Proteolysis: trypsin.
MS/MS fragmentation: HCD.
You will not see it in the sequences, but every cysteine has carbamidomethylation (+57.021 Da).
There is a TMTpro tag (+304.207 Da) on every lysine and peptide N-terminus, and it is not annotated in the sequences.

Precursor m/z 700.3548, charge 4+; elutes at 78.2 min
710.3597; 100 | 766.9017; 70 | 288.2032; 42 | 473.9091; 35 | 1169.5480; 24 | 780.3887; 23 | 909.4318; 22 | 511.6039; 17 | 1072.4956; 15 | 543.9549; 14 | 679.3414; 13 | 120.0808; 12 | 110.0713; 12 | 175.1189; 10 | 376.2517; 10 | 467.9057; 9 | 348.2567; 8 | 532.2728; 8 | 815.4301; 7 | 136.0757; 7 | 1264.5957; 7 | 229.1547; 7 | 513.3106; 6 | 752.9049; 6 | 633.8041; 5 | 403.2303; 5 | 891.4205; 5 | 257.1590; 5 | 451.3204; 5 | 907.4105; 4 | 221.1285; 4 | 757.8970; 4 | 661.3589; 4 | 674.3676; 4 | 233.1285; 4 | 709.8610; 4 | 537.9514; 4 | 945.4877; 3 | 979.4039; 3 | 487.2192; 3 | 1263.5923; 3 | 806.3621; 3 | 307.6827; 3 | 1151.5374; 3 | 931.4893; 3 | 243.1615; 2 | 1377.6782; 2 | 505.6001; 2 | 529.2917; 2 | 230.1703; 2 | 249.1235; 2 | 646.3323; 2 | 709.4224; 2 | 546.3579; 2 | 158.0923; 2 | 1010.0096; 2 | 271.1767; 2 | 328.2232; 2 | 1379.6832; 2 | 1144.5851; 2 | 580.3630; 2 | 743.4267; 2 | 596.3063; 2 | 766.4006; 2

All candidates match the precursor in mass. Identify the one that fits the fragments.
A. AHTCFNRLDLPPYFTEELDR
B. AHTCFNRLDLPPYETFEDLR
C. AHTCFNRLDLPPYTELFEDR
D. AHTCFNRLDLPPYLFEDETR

B; AHTCFNRLDLPPYETFEDLR.

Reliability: confident
Matched peaks:
110.0713  H immonium
120.0808  F immonium
136.0757  Y immonium
158.0923  y1-17
175.1189  y1
221.1285  int. TF-28
249.1235  int. TF
257.1590  b2^2+
271.1767  y2-17
288.2032  y2
307.6827  b3^2+
348.2567  a1
376.2517  b1
403.2303  y3
473.9091  b9^3+
487.2192  int. PPYE
511.6039  b10^3+
513.3106  b2
532.2728  y4
543.9549  b11^3+
596.3063  b7^2+
633.8041  y10^2+
679.3414  y5
710.3597  b9^2+
757.8970  b10-18^2+
766.9017  b10^2+
780.3887  y6
815.4301  b11^2+
891.4205  y7-18
909.4318  y7
945.4877  b13^2+
1010.0096  b14^2+
1072.4956  y8
1151.5374  y9-18
1169.5480  y9
1379.6832  y11